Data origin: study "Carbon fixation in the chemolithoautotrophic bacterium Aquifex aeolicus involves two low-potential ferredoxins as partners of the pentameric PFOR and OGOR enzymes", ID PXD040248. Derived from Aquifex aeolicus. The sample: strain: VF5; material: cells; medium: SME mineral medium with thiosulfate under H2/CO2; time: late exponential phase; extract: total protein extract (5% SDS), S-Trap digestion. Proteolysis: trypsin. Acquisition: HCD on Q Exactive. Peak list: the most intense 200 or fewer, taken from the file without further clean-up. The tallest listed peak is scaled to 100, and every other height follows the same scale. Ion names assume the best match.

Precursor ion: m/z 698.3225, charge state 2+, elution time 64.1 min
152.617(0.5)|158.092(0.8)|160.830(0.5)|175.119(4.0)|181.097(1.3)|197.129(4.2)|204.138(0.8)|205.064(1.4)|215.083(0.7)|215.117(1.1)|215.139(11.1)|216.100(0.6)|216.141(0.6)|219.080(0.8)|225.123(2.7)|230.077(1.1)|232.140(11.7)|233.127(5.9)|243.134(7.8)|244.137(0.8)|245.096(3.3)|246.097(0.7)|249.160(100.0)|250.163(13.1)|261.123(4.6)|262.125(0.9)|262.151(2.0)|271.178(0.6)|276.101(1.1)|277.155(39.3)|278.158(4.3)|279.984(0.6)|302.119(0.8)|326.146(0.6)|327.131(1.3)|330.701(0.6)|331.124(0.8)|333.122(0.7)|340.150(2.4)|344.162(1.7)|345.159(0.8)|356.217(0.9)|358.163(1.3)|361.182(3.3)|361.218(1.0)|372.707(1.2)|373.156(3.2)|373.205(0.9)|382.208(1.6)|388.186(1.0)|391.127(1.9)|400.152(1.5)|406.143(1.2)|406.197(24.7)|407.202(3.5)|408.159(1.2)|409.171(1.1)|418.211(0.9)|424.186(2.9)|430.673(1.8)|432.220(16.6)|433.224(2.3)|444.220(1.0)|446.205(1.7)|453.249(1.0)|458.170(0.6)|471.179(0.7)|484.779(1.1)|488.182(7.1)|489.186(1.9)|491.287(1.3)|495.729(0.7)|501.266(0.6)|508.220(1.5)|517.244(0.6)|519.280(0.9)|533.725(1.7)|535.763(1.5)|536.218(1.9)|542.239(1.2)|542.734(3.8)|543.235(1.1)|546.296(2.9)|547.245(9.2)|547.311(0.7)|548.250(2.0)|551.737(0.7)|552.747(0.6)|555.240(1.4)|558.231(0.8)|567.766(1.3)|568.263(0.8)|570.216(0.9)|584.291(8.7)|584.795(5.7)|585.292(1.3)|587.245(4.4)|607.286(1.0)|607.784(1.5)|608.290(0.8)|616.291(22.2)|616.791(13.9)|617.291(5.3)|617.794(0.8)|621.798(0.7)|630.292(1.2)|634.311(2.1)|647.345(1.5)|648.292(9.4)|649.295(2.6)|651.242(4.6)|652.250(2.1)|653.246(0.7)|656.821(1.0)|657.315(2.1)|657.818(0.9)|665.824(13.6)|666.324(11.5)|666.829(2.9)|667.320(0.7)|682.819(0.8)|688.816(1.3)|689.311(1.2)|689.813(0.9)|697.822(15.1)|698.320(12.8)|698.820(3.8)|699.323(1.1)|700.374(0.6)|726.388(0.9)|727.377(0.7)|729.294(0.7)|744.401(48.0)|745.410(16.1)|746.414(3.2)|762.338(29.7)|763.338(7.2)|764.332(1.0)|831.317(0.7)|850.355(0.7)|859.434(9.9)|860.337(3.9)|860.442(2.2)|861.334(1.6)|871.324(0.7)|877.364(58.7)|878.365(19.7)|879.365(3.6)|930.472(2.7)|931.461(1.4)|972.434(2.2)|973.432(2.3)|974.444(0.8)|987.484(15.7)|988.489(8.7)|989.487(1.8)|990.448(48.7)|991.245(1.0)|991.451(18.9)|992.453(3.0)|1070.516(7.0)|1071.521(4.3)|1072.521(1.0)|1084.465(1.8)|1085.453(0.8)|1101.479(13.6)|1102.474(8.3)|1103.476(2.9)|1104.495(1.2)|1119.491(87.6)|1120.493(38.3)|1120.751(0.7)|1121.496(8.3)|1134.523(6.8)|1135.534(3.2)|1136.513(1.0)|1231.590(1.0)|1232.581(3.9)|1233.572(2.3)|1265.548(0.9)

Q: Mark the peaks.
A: 175.119 is y1, 232.140 is y2, 361.182 is y3, 432.220 is y4, 547.245 is y5, 648.292 is y6, 762.338 is y7, 877.364 is y8, 990.448 is y9, 495.729 is y9^2, 1119.491 is y10, 1232.581 is y11, 277.155 is b2, 406.197 is b3, 519.280 is b4, 634.311 is b5, 158.092 is y1-NH3, 373.156 is y7-NH3^2, 860.337 is y8-NH3, 430.673 is y8-NH3^2, 972.434 is y9-H2O, 1101.479 is y10-H2O, 551.737 is y10-NH3^2, 607.784 is y11-H2O^2, 388.186 is b3-H2O, 501.266 is b4-H2O, 249.160 is a2, 491.287 is a4, 698.320 is precursor^2, 215.139 is internal-IE-CO, 225.123 is internal-IE-H2O, 230.077 is internal-DN, 243.134 is internal-IE, 331.124 is internal-DNT, 340.150 is internal-EID-H2O, 356.217 is internal-IEI, 358.163 is internal-EID, 216.141 is internal-IE-CO+i, 244.137 is internal-IE+i, 250.163 is a2+i, 278.158 is b2+i, 407.202 is b3+i, 433.224 is y4+i, 548.250 is y5+i, 608.290 is y11-H2O^2+i, 649.295 is y6+i, 698.820 is precursor^2+i, 699.323 is precursor^2+2i, 763.338 is y7+i, 861.334 is y8-NH3+i, 878.365 is y8+i, 879.365 is y8+2i, 973.432 is y9-H2O+i, 974.444 is y9-H2O+2i, 991.451 is y9+i, 992.453 is y9+2i, 1102.474 is y10-H2O+i, 1103.476 is y10-H2O+2i, 1120.493 is y10+i, 1121.496 is y10+2i

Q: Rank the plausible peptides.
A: YIEIDNTDAEGR (confidence 0.99)

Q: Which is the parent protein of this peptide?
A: Probable cytosol aminopeptidase (pepA, O67868), residues 332 to 343.

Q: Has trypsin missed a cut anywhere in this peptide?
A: None present.

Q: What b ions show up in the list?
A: b2, b3, b4 and b5.

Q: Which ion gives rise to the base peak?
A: Peak m/z 249.160 -> a2: the first 2 residues (YI), charge 1+, minus CO.